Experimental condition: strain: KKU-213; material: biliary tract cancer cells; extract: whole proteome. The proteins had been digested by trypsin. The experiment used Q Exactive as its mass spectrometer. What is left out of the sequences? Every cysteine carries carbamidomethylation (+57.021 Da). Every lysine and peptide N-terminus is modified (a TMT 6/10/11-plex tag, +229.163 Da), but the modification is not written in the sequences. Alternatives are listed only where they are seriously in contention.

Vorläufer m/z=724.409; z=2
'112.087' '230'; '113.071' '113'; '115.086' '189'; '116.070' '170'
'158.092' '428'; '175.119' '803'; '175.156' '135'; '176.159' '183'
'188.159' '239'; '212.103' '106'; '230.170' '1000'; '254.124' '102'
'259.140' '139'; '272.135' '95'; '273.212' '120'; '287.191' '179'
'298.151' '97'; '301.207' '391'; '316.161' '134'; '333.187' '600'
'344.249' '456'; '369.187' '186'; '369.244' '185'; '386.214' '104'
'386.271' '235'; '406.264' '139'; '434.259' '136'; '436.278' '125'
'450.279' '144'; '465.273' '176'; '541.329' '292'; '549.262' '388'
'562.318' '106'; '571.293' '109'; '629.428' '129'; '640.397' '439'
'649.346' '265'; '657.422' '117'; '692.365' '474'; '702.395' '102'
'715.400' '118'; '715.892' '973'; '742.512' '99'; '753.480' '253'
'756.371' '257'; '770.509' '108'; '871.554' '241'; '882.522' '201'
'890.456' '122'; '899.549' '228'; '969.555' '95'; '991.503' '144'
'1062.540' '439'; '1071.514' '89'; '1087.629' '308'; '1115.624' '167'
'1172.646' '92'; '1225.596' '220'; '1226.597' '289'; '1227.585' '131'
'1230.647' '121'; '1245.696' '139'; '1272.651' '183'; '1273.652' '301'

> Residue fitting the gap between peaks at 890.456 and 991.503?
A residue mass of 101.048, that of threonine (T), matches the observed gap of 101.047.

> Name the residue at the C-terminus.
R = arginine.

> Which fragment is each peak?
y1 +R 175.119
y3 +GT 333.187
y5 +SE 549.262
y8 +VLE 890.456
y9 +T 991.503
y10 +A 1062.540
b1 +R 386.271
b4 +ATV 657.422
b5 +L 770.509
b6 +E 899.549
b6²⁺ 450.279
b8 +SE 1115.624
b9 +G 1172.646
y1-NH3 158.092
y2-NH3 259.140
y3-NH3 316.161
b3-NH3 541.329
b4-NH3 640.397
b5-NH3 753.480
b6-NH3 882.522
b7-NH3 969.555
a4 629.428
a5 742.512
a6 871.554
a8 1087.629
p-H2O²⁺ 715.400
p-NH3²⁺ 715.892
imm R-NH3 112.087
tag ion 230.170

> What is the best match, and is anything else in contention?
#1 RATVLESEGTR 99%

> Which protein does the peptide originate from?
Stomatin-like protein 2, mitochondrial (STOML2, Q9UJZ1), residues 201 to 211.

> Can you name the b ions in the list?
b1, b4, b5, b6, b8 and b9.

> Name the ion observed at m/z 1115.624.
The identity of the m/z 1115.624 peak is b8: the first 8 residues (RATVLESE), charge 1+.

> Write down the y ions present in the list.
y1, y3, y5, y8, y9 and y10.